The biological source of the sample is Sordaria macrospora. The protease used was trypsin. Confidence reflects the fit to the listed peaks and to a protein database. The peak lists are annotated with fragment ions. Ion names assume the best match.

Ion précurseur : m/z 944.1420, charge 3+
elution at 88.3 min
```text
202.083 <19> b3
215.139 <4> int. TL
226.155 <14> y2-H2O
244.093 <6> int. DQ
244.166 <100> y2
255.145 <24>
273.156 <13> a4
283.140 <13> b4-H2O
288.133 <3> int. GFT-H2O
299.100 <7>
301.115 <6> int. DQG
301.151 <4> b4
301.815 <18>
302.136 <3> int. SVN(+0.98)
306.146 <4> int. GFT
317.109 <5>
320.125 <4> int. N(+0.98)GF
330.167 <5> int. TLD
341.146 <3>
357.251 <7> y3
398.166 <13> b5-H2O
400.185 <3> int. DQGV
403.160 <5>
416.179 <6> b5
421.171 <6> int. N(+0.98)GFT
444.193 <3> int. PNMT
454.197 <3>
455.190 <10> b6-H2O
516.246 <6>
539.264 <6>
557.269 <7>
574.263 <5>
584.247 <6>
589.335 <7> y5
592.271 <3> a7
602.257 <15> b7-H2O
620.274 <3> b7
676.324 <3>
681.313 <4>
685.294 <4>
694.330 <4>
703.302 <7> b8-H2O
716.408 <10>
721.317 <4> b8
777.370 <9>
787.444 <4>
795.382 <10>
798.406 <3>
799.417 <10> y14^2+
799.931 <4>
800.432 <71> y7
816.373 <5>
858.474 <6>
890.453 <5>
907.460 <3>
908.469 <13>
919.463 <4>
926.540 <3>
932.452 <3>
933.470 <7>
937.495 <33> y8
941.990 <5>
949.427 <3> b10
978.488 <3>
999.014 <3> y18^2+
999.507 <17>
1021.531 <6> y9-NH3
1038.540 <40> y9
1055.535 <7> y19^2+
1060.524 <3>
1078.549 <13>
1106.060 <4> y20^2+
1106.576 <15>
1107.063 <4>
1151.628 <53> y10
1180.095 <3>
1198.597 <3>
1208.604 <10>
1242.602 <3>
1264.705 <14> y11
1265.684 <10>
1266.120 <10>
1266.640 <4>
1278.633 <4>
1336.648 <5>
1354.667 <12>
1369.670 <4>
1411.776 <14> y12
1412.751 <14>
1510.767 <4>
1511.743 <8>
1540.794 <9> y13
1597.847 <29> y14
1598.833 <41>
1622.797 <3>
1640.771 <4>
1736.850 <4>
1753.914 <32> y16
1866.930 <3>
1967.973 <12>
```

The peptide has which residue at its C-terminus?
K (lysine).

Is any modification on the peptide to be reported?
Yes. What should be reported: deamidation on N5.

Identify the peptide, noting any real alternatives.
GGSVN(+0.98)GFTLDQGVGEFILTHPNMTIPK - highly likely

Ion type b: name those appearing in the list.
b3, b4, b5, b7, b8 and b10.

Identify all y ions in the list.
y2, y3, y5, y7, y8, y9, y10, y11, y12, y13, y14, y16, y18, y19 and y20.